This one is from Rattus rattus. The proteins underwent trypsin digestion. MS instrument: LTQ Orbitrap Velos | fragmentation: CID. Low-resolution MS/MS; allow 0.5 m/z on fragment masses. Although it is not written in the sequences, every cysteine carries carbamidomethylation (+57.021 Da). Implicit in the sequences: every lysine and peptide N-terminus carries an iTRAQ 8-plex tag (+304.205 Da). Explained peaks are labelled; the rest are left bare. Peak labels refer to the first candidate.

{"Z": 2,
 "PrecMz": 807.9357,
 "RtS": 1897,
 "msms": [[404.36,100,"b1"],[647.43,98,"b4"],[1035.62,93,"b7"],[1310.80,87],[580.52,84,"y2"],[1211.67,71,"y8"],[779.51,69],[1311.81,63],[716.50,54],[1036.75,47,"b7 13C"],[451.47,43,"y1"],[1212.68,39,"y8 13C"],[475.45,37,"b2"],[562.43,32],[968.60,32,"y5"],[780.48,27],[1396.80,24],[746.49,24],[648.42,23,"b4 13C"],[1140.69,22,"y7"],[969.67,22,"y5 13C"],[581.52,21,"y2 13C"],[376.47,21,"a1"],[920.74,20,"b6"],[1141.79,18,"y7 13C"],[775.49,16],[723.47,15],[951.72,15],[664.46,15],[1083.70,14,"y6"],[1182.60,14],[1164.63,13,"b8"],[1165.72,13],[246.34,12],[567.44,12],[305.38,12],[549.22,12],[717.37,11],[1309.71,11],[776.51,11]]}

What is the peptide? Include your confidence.
VAGDCLDEK (near certain, 99%)